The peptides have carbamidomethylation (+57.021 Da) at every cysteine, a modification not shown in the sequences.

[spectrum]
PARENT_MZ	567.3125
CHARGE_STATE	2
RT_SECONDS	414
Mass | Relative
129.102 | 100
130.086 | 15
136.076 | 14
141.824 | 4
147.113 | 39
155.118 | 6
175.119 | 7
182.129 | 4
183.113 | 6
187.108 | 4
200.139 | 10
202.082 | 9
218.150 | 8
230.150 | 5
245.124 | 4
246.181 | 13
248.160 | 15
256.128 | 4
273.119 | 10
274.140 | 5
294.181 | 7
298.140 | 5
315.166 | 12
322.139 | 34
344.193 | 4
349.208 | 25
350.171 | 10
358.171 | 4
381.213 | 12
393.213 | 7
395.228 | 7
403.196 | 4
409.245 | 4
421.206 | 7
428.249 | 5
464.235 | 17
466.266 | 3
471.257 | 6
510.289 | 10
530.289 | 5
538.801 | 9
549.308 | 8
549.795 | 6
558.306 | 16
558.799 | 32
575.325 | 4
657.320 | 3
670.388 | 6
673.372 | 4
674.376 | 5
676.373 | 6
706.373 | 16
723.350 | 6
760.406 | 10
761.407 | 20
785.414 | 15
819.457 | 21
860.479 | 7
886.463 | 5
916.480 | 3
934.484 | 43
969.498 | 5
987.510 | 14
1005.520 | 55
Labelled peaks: 129.102 y1-H2O | 1005.520 y8 | 934.484 y7 | 147.113 y1 | 558.799 parent-NH3^2 | 349.208 y3 | 819.457 y6 | 464.235 y4 | 558.306 parent-H2O^2 | 706.373 y5 | 130.086 y1-NH3 | 785.414 b6 | 248.160 y2 | 987.510 b8 | 315.166 b3 | 200.139 b2 | 393.213 b6^2 | 670.388 b5 | 183.113 b2-NH3 | 471.257 DLK[+114.0429] internal | 969.498 b8-H2O | 230.150 y2-H2O | 886.463 b7 | 428.249 b4 | 298.140 b3-NH3 | 182.129 b2-H2O | 358.171 K[+114.0429]D internal | 916.480 y7-H2O
Sequences that fit:
* KADLK[+114.0429]DTTK (confidence 99%)
Chemical formula: C47H84N14O18 | Mass error: +1.5 ppm | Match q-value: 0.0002 | Protein: Pre-mRNA-splicing factor SLU7 (A0A0F7SKX3) | Measured neutral mass: 1132.610 Da

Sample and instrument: The sample comes from Phaffia rhodozyma. Conditions of this sample: strain: CBS 6938; material: cells; time: 12 h culture; extract: K-ε-GG ubiquitin remnant peptide enrichment. The proteins had been digested by trypsin. Mass spectrometer: Q Exactive HF-X. Fragmentation method: HCD.